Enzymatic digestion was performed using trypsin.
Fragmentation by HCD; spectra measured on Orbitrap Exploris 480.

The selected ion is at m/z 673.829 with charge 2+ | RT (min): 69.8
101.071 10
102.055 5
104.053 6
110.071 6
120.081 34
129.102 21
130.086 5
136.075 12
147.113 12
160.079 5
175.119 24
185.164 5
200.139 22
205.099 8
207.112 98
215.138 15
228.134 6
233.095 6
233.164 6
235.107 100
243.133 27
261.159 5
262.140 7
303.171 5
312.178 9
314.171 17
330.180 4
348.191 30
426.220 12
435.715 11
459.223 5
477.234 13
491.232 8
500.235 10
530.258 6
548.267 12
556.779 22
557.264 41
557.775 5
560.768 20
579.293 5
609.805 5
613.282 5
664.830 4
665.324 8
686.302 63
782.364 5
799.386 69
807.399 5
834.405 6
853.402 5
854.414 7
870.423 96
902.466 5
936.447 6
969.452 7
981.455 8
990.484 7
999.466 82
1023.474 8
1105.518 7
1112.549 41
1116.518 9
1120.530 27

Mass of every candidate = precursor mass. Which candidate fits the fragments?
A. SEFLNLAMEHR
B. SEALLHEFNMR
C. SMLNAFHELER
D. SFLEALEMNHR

Chosen: D (SFLEALEMNHR). Matching the b and y ions to the spectrum gives 5 for A, 1 for B, 1 for C and 16 for D.

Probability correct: 0.99
Peak annotations:
b2	235.11
a2	207.11
y7	870.42
y8	999.47
y6	799.39
y5	686.30
y9	1112.55
y4	557.26
immonium F	120.08
b3	348.19
int LE	243.13
y1	175.12
y9++	556.78
int LEA	314.17
int LE-CO	215.14
b4	477.23
b5	548.27
y3	426.22
y7++	435.72
y8++	500.24
y2	312.18
y8-H2O	981.46
y8-H2O++	491.23
b5-H2O	530.26
immonium M	104.05
immonium H	110.07
int FL-CO	233.16
b4-H2O	459.22
immonium E	102.06
y6-NH3	782.36
y7-NH3	853.40
int FL	261.16
b3-H2O	330.18